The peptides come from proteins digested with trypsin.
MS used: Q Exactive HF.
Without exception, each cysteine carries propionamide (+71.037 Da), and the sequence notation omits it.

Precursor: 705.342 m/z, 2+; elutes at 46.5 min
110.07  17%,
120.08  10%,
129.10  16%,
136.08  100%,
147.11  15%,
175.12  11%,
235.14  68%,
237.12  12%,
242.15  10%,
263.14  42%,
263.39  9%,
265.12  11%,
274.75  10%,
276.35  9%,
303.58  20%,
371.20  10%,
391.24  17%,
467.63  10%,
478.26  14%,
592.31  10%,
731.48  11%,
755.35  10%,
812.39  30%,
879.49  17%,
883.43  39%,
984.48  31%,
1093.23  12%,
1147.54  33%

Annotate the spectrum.
imm(F)	120.08
y1-H2O	129.10
imm(Y)	136.08
y1	147.11
a2	235.14
internal YT-CO	237.12
b2	263.14
internal YT	265.12
y3	391.24
y4	478.26
y5	592.31
y7	812.39
y8	883.43
y9	984.48
y10	1147.54

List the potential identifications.
1. VYYTAGYNSPFK	99%

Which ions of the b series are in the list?
b2.

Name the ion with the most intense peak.
m/z 136.08 corresponds to imm(Y), i.e. the immonium ion of tyrosine.

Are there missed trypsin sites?
Missed cleavages: none.